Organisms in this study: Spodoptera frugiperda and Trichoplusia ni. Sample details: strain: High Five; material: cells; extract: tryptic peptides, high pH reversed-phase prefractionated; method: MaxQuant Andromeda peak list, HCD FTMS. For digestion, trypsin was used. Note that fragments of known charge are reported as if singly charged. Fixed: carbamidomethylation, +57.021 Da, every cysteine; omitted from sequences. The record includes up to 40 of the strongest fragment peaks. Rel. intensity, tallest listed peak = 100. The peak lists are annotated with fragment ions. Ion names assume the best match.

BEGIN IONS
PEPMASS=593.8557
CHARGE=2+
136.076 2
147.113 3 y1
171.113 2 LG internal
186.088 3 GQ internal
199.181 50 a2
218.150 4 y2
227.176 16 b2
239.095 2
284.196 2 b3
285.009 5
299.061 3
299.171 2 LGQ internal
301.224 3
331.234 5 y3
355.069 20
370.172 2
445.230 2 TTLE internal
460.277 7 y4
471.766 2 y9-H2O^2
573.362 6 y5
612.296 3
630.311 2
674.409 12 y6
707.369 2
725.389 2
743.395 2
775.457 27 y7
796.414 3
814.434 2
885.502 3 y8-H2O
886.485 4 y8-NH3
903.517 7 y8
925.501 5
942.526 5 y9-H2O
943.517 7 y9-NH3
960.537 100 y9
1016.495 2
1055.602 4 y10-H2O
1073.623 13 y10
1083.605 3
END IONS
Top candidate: LLGQTTLELAK - 99%
PTMs: none
Monoisotopic mass: 1185.6969 Da
Share of listed intensity explained: 82%
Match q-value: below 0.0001